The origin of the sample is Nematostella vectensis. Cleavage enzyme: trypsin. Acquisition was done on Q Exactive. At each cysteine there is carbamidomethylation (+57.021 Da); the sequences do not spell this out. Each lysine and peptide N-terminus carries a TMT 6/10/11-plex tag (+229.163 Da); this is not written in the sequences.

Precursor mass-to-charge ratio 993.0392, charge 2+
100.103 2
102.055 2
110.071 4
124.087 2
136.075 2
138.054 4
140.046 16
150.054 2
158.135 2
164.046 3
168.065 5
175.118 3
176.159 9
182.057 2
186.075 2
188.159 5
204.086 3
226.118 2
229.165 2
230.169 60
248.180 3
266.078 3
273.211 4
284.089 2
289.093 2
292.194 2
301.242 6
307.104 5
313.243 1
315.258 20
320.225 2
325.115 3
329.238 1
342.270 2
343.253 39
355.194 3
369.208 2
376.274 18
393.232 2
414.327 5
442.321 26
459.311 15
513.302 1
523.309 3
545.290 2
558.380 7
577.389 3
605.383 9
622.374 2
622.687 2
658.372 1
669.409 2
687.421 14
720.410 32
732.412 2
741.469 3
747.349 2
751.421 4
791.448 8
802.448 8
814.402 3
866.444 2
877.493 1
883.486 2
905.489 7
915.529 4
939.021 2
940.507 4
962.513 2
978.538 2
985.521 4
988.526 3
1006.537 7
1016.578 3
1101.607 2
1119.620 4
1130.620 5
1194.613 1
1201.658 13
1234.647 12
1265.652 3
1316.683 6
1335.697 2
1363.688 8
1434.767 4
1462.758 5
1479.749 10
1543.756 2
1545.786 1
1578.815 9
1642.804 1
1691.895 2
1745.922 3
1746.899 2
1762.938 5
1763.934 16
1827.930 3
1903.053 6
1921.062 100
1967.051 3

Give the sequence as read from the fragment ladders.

The precursor appears at m/z 993.0392 with charge 2+; its neutral mass is 1984.064 Da.

y series read C-terminus first; origin at water plus a proton (19.018):
y1 376.274: +357.256 = K(+229.16)
y2 523.309: +147.035 = M(+15.99)
y3 622.374: +99.065 = V
y4 751.421: +129.047 = E
y5 866.444: +115.023 = D
y ion 1194.613: +328.169 = a gap of unknown composition
y ion 1265.652: +71.039 = A
y ion 1543.756: +278.104 = a gap that fits D + Y, or F + M (order open)
The gap from the last y ion to the whole peptide (MH+) is 441.32, which corresponds to a gap that fits L/I + V, after taking off the terminal +229.16 (order open)

Start at 1.007 (a proton) and follow the b series from the N-terminus:
b1 343.253: +342.246 = L/I with the terminal +229.16
b2 442.321: +99.068 = V
b3 605.383: +163.062 = Y
b4 720.410: +115.027 = D
b5 791.448: +71.038 = A
b6 905.489: +114.041 = N
b7 1006.537: +101.048 = T
b8 1119.620: +113.083 = L/I
b9 1234.647: +115.027 = D
b10 1363.688: +129.041 = E
b11 1462.758: +99.070 = V
Last b -> MH+ - H2O (whole peptide): 504.30 = a gap that fits K(+229.16) + M(+15.99) (order open)

The peptide in the match is IVYDANTIDEVM[Oxidation]K, at 1984.059 Da by calculation. These steps cannot tell L from I.

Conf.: secure
Ion assignments:
imm(E) 102.055
imm(Y) 136.075
cleaved tag 230.169
a1 315.258
b1 343.253
y1 376.274
a2 414.327
b2 442.321
y2-CH4SO 459.311
y2 523.309
y3-CH4SO 558.380
a3 577.389
b3 605.383
y3 622.374
y4-CH4SO 687.421
b4 720.410
y4 751.421
b5 791.448
y5-CH4SO 802.448
y5 866.444
a6 877.493
b6 905.489
y6-CH4SO 915.529
a7 978.538
b7-H2O 988.526
b7 1006.537
y7-CH4SO 1016.578
b8-H2O 1101.607
b8 1119.620
y8-CH4SO 1130.620
y8 1194.613
y9-CH4SO 1201.658
b9 1234.647
y9 1265.652
y10-CH4SO 1316.683
a10 1335.697
b10 1363.688
a11 1434.767
b11 1462.758
y11-CH4SO 1479.749
y11 1543.756
b12-CH4SO 1545.786
y12-CH4SO 1578.815
y12 1642.804